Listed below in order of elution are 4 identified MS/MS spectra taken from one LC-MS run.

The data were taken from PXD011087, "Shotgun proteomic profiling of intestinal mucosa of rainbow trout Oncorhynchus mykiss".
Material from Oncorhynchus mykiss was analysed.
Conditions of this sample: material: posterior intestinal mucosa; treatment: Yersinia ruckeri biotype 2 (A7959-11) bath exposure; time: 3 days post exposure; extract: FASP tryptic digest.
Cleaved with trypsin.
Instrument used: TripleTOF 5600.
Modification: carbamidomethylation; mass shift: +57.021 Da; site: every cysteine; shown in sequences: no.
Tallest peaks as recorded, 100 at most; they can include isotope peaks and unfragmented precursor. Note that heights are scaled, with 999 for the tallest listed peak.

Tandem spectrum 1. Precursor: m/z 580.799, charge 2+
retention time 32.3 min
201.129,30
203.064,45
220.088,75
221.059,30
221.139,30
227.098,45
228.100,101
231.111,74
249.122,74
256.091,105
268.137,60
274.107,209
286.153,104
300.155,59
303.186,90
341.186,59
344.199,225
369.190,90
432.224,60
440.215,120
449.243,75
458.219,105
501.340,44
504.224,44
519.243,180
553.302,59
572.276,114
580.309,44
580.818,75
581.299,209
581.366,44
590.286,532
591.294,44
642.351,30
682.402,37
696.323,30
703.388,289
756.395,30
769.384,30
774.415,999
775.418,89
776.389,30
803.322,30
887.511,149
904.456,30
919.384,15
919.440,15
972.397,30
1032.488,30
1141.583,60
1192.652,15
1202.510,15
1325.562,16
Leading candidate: DGTIAIASEQR
Conf.: confident, 99%
Modifications: none; Explained intensity: 63%
Assigned peaks: 303.186: y2, 432.224: y3, 519.243: y4, 590.286: y5, 703.388: y6, 774.415: y7, 887.511: y8, 274.107: b3, 458.219: b5, 642.351: b7, 286.153: y2-NH3, 756.395: y7-H2O, 256.091: b3-H2O, 440.215: b5-H2O, 553.302: b6-H2O, 572.276: precursor-NH3++, 591.294: y5 13C, 775.418: y7 13C

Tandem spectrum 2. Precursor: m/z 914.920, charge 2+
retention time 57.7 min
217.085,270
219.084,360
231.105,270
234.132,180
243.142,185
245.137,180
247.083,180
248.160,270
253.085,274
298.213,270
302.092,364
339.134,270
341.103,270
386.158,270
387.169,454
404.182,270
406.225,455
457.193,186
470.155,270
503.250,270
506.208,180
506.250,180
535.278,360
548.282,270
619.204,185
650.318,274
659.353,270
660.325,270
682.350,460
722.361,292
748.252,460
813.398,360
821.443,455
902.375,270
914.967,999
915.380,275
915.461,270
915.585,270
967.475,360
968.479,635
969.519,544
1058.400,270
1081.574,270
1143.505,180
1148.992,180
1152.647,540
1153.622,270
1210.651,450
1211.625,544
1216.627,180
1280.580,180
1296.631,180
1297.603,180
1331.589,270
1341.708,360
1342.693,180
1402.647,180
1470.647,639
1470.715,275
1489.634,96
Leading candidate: GEDGEMELFVSTQSATK
Conf.: fairly confident, 90%
Modifications: none; Explained intensity: 20%
Assigned peaks: 248.160: y2, 406.225: y4, 722.361: y7, 821.443: y8, 1081.574: y10, 1210.651: y11, 1470.715: y13, 619.204: b6, 748.252: b7, 341.103: b4-H2O, 470.155: b5-H2O

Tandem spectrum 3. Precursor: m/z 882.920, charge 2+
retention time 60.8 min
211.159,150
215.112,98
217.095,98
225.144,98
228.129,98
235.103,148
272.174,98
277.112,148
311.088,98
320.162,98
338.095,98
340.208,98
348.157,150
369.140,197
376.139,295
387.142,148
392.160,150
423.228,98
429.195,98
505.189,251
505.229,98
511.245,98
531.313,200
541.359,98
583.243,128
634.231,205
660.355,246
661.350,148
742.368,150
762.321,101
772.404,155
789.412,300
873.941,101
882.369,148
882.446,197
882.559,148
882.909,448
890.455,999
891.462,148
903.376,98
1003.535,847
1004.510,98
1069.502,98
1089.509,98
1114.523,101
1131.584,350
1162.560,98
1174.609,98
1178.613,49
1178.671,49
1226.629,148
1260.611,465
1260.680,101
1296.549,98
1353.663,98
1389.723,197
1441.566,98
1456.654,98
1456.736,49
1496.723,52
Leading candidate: (+42.01)-ADFEEQLTEEEKVR
Conf.: fairly confident, 90%
Modifications: acetylation on the N-terminus; Explained intensity: 45%
Assigned peaks: 531.313: y4, 660.355: y5, 789.412: y6, 890.455: y7, 1003.535: y8, 1131.584: y9, 1260.611: y10, 505.189: b4, 634.231: b5, 348.157: a3, 882.909: precursor++, 891.462: y7 13C

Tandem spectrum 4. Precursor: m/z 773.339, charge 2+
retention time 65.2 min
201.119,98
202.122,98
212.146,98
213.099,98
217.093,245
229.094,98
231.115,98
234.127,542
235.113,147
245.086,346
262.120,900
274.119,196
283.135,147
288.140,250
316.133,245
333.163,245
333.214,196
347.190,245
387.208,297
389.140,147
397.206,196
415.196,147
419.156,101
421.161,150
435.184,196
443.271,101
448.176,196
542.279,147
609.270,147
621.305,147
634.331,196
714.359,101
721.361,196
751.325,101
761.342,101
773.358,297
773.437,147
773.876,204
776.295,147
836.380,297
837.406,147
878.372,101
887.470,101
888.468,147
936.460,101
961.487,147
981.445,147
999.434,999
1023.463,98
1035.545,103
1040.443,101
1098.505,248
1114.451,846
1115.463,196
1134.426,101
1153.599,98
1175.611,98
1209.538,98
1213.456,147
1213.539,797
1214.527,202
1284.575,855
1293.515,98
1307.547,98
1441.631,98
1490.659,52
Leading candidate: NFADVYDSWDSVK
Conf.: fairly confident, 90%
Modifications: none; Explained intensity: 43%
Assigned peaks: 333.214: y3, 634.331: y5, 721.361: y6, 836.380: y7, 999.434: y8, 1098.505: y9, 1213.539: y10, 1284.575: y11, 262.120: b2, 448.176: b4, 1213.456: b10, 981.445: y8-H2O, 316.133: b3-NH3, 234.127: a2, 274.119: int SW